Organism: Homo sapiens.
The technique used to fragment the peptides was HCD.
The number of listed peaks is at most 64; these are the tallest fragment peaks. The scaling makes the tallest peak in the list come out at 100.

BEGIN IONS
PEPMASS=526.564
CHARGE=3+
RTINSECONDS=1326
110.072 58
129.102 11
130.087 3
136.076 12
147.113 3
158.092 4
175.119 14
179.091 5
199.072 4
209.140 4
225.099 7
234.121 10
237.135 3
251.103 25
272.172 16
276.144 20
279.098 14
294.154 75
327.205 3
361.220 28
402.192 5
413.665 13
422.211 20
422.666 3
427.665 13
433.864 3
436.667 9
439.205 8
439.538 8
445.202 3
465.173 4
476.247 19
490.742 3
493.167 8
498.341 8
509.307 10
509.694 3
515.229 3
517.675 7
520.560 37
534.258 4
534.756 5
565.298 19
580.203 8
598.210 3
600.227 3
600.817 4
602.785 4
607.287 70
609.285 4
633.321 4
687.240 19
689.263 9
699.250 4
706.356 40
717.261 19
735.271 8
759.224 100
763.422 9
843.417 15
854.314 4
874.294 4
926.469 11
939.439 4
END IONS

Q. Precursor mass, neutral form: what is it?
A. First m/z − 1.00728, then × 3: 1576.670 Da.

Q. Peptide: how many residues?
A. Its length is 13 residues.

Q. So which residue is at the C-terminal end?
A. Arginine (R).

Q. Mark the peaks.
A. y1 +R (175.12) | y3 +SV (361.22) | y4 +D (476.25) | y5 +M (607.29) | y6 +V (706.36) | y7 +H (843.42) | y7^2+ (422.21) | y8^2+ +H (490.74) | y9^2+ +S (534.26) | y10^2+ +H (602.79) | y10^3+ (402.19) | b5 (598.21) | b6 +H (735.27) | b7^2+ +H (436.67) | y1-17 (158.09) | b4-18 (493.17) | b5-18 (580.20) | b6-18 (717.26) | b7-18 (854.31) | b7-18^2+ (427.67) | b10-18^2+ (600.23) | p-18^3+ (520.56) | internal HV-28 (209.14) | internal HS (225.10) | internal HV (237.14) | immonium H (110.07) | y9^2+ isotope (534.76)

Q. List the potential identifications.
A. {"EDEHSHHVMDSVR": "99%"}